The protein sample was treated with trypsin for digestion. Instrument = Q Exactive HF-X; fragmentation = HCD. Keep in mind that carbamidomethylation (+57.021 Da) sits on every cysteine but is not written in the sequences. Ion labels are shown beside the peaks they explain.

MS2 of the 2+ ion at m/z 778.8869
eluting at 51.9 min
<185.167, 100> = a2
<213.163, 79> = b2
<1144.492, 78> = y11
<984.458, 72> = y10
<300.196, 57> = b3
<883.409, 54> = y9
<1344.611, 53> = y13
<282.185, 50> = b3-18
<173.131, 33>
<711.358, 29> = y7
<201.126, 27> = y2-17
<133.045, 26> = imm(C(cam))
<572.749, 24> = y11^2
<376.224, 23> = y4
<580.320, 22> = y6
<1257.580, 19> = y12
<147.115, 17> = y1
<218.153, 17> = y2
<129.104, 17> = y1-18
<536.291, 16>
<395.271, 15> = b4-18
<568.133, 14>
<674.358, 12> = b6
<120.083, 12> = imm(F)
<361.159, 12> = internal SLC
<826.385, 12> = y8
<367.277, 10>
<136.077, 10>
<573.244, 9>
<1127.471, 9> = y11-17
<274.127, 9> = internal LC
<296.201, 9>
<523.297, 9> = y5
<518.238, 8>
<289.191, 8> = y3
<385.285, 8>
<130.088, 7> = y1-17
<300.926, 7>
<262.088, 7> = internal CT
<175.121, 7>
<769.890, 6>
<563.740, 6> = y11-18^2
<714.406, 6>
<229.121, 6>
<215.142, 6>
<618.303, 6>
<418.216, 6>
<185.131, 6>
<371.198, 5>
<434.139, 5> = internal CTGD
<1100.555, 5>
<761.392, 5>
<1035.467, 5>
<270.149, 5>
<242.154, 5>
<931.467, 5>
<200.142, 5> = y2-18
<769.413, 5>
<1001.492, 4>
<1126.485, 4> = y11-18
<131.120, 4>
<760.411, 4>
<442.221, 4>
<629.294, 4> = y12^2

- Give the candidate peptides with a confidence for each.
  VLSLCTGDMGFSAAK
Probability correct: 99%

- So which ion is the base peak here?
  m/z 185.167 is assigned as a2, that is, the first 2 residues (VL), charge 1+, minus CO.

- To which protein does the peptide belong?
  Serine--tRNA ligase (serS, A0AAW9K892, Carnobacterium maltaromaticum), residues 319 to 333.

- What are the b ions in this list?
  b2, b3 and b6.